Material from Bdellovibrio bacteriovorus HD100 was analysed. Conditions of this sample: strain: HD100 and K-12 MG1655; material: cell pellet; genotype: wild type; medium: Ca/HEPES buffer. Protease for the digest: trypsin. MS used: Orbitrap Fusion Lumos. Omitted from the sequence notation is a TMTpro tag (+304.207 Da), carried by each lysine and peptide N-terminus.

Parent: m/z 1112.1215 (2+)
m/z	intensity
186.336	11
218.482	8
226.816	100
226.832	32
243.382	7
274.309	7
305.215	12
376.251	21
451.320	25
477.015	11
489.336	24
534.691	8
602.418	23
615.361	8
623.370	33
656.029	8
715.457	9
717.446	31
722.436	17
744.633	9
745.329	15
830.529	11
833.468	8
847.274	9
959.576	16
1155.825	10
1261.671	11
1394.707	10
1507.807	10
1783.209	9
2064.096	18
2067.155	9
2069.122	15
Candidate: ALIDLEGEDLQVGDK, 99%
Molecular formula: C85[13C]14H165N19[15N]4O33 | Error: -0.3 ppm | Intensity explained: 40% | Protein match: Uncharacterized protein (Bd2533, Q6MK77) | Neutral mass: 2222.228 Da
Assigned peaks: 451.320: y_1, 623.370: y_3, 722.436: y_4, 376.251: b_1, 489.336: b_2, 602.418: b_3, 717.446: b_4, 830.529: b_5, 959.576: b_6, 833.468: y_5-NH3, 305.215: whole tag